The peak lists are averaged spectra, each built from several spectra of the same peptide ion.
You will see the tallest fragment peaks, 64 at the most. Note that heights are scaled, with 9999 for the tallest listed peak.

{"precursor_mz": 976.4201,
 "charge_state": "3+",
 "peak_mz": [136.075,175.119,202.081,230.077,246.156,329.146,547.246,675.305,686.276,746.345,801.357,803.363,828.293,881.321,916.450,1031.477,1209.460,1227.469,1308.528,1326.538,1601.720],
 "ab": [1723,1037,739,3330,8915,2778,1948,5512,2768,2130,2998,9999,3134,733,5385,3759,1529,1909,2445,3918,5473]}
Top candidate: NDVSC[+57.0215]DHPSNTVPSGSNQDLGAGAGEDAR
Confidence: fairly confident
Modifications: carbamidomethylation on C5 | Molecular formula: C114H179N39O50S | Monoisotopic mass: 2926.2384 Da | Source protein: Kallikrein-5 (KLK5, Q9Y337) | Location: 31-59 | Taxon: Homo sapiens | Order not fixed by the main ion series: N1-D2, S4-H7, P8-T11, P13-Q18, G23-A24, G25-D27
Peak annotations: 175.119 is y1, 202.081 is a2, 230.077 is b2, 246.156 is y2, 329.146 is b3, 547.246 is y5, 675.305 is y7, 746.345 is y8, 801.357 is y17 2+, 803.363 is y9, 828.293 is b7, 916.450 is y10, 1031.477 is y11, 1209.460 is b11-H2O, 1227.469 is b11, 1308.528 is b12-H2O, 1326.538 is b12, 1601.720 is y17

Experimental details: The sample material stems from Homo sapiens. Tandem mass spectra were obtained by HCD.